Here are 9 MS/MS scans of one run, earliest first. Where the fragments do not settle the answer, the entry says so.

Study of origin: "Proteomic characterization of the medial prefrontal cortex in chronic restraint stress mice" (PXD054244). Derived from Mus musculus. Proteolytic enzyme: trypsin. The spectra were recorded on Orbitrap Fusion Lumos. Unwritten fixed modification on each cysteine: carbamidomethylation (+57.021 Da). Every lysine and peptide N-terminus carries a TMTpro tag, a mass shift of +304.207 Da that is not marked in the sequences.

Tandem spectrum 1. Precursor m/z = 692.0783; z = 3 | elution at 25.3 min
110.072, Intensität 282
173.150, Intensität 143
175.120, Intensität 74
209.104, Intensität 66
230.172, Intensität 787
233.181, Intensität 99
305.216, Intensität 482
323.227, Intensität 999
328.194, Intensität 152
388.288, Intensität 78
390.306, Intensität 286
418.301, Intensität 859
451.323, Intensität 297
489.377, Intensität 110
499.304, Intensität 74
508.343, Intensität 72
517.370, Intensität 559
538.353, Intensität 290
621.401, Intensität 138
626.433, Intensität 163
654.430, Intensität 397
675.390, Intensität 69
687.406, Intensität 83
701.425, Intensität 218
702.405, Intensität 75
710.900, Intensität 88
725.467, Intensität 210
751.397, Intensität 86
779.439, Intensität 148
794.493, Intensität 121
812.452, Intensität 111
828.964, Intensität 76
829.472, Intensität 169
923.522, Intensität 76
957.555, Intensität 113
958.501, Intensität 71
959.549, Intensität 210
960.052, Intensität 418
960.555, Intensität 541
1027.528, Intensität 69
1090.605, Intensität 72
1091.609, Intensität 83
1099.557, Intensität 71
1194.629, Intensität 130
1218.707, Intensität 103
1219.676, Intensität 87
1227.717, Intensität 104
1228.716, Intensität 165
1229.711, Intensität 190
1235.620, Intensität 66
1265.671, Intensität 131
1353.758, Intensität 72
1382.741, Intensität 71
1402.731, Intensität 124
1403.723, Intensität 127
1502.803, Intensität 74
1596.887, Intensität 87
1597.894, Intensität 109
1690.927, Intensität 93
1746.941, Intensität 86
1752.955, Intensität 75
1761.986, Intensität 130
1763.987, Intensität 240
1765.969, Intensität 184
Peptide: not identified
Measured neutral mass: 2073.213 Da

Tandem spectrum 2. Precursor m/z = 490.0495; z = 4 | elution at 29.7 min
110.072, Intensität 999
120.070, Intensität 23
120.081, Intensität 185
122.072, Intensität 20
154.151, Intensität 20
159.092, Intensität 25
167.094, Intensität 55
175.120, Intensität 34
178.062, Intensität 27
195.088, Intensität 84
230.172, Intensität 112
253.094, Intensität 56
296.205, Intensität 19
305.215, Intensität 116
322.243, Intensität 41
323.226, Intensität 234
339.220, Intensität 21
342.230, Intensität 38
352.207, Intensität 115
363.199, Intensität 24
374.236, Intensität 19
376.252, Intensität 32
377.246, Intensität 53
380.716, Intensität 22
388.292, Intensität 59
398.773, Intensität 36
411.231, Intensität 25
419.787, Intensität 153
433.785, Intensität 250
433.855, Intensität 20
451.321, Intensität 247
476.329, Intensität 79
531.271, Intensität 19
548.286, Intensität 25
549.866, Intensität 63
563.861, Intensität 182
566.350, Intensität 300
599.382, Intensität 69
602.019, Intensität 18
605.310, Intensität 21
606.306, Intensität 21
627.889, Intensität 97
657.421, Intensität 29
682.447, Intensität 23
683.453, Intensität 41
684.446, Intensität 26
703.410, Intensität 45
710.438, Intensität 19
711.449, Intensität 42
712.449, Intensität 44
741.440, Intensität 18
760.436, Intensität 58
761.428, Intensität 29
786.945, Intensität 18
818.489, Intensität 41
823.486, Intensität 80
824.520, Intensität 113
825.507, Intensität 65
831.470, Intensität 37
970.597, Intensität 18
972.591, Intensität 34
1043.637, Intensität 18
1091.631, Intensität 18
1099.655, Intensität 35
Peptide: no peptide assigned
Measured neutral mass: 1956.169 Da

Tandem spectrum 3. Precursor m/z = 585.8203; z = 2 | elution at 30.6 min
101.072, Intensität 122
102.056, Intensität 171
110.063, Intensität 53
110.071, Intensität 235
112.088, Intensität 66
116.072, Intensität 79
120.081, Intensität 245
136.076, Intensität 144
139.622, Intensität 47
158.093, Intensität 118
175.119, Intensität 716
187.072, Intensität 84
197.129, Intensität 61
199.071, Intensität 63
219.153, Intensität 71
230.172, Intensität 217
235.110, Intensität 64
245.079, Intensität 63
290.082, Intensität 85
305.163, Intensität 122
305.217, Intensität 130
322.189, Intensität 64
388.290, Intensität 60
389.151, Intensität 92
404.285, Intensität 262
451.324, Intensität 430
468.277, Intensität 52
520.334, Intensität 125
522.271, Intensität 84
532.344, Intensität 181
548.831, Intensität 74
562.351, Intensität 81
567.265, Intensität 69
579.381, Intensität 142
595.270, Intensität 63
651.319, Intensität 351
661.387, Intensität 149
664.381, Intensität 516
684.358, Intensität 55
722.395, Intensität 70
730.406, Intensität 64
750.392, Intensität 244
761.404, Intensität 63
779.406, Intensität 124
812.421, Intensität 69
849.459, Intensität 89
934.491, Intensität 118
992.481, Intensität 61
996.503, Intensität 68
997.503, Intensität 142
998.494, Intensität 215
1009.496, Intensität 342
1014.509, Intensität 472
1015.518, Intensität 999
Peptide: GCEVVFR [possible, 60%]; else other [possible, 40%]
Measured neutral mass: 1169.626 Da
Ions assigned: 175.119 (y1), 322.189 (y2), 520.334 (y4), 522.271 (b2), 651.319 (b3), 750.392 (b4), 849.459 (b5), 996.503 (b6), 158.093 (y1-NH3), 305.163 (y2-NH3), 722.395 (a4), 389.151 (int CEV), 102.056 (E immonium), 112.088 (R-NH3 immonium), 120.081 (F immonium), 305.217 (tag ion)

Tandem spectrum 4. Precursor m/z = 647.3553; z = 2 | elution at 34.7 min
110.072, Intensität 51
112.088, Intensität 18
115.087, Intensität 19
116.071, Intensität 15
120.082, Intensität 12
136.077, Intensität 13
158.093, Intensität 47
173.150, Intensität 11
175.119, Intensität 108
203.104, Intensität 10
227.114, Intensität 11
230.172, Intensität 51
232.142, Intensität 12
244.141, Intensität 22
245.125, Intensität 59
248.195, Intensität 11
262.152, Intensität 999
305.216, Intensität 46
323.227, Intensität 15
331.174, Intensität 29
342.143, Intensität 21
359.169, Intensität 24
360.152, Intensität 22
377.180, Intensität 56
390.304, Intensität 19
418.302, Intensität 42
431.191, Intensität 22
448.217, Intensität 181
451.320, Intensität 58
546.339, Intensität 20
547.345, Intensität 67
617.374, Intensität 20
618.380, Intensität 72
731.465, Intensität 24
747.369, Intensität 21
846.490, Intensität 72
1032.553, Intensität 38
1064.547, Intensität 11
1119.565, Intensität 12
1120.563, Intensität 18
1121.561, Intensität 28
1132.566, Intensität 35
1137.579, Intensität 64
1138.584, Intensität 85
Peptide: ELSPSVDSR [possible, 55%]; else other [possible, 45%]
Measured neutral mass: 1292.696 Da
Ions assigned: 175.119 (y1), 262.152 (y2), 377.180 (y3), 747.369 (y7), 547.345 (b2), 1032.553 (b7), 158.093 (y1-NH3), 244.141 (y2-H2O), 245.125 (y2-NH3), 359.169 (y3-H2O), 360.152 (y3-NH3), 112.088 (R-NH3 immonium), 305.216 (tag ion)

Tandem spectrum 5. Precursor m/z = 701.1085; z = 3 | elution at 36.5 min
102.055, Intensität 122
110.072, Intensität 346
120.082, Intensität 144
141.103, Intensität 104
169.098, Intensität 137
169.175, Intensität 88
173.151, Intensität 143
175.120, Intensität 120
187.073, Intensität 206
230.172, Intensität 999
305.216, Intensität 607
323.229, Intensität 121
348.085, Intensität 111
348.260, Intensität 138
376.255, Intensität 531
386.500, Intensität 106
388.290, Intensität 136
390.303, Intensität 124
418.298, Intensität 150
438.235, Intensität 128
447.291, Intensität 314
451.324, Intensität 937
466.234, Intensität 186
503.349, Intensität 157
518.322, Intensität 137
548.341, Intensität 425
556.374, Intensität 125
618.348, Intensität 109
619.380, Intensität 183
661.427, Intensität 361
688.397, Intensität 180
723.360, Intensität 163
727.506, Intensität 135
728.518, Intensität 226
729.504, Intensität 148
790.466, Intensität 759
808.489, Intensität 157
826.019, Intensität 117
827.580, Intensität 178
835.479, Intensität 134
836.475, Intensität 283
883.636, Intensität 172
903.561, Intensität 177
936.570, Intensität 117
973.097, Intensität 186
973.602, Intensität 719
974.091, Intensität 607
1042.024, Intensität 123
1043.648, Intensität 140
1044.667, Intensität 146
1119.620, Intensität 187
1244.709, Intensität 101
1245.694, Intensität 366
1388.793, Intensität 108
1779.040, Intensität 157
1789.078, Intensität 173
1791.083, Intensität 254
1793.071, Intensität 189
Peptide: AATLELSEVKK [confident, 99%]
Precursor error: +2.9 ppm; Intensity explained: 36%; Protein: Golgin subfamily A member 3 (Golga3, P55937); Protein's organism: Mus musculus; Measured neutral mass: 2100.304 Da; Order taken from the database: none
Ions assigned: 451.324 (y1), 883.636 (y2), 556.374 (y4++), 376.255 (b1), 447.291 (b2), 548.341 (b3), 661.427 (b4), 790.466 (b5), 903.561 (b6), 1119.620 (b8), 826.019 (b10++), 348.260 (a1), 102.055 (E immonium), 305.216 (tag ion)

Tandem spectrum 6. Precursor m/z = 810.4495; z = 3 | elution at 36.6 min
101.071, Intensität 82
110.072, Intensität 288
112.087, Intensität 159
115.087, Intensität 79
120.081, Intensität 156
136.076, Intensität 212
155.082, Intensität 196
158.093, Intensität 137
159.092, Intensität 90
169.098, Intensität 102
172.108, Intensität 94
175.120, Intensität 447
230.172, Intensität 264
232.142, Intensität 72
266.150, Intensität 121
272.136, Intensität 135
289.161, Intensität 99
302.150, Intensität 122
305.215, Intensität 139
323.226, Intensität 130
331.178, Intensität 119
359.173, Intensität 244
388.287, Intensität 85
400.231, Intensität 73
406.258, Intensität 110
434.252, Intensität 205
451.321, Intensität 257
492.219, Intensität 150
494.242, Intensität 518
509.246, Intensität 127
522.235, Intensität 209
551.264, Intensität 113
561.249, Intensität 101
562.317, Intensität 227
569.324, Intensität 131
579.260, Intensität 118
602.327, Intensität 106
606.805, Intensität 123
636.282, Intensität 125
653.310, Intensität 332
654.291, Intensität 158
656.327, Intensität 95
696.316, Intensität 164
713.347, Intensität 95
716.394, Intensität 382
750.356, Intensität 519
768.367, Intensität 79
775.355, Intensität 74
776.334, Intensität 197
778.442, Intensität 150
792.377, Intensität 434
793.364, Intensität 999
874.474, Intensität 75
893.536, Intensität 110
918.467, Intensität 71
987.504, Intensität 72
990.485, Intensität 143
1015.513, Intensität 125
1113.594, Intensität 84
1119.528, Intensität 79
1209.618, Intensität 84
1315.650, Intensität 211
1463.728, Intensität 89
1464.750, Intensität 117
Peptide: no confident match
Measured neutral mass: 2428.327 Da

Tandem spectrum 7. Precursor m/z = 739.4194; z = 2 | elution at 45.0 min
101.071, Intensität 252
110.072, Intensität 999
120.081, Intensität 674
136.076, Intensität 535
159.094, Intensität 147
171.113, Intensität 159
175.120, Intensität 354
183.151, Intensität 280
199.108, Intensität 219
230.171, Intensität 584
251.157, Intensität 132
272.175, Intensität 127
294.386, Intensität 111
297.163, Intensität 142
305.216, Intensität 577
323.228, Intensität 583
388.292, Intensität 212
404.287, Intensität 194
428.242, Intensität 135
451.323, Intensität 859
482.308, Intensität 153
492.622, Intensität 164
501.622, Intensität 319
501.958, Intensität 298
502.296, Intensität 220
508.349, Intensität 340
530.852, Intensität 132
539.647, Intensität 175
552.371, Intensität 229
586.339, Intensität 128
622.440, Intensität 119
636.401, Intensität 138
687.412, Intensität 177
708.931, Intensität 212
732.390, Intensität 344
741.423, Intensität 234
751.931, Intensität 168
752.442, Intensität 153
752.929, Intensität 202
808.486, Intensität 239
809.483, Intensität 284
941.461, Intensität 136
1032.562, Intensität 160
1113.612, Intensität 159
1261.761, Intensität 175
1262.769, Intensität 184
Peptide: not identified
Measured neutral mass: 1476.824 Da

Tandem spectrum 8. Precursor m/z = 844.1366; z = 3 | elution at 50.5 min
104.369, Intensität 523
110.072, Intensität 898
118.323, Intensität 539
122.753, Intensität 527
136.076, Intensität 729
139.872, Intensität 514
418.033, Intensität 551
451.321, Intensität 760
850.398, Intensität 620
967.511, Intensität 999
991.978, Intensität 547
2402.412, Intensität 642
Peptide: not identified
Measured neutral mass: 2529.388 Da

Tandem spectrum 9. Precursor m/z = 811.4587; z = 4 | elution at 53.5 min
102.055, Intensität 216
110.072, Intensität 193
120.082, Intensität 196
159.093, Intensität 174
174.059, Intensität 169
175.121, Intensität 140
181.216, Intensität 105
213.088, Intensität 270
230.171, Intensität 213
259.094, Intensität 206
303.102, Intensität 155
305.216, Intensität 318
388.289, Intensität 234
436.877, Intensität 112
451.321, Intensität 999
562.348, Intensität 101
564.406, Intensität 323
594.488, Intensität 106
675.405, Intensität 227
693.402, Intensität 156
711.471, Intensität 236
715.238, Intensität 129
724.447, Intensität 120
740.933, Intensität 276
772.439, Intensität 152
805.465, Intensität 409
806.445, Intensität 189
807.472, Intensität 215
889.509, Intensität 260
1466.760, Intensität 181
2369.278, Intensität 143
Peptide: AEGLMLEKEPAIANPDIMFIK [probable, 90%]
Precursor error: -6.8 ppm; Intensity explained: 57%; Protein: Anoctamin-3 (Ano3, A2AHL1); Protein's organism: Mus musculus; Measured neutral mass: 3241.806 Da; Order taken from the database: A1-L4, L6-K8, P10-A11, I12-M18
Ions assigned: 451.321 (y1), 564.406 (y2), 711.471 (y3), 675.405 (b4), 806.445 (b5), 740.933 (b8++), 805.465 (b9++), 889.509 (b11++), 213.088 (int PD), 102.055 (E immonium), 120.082 (F immonium), 305.216 (tag ion)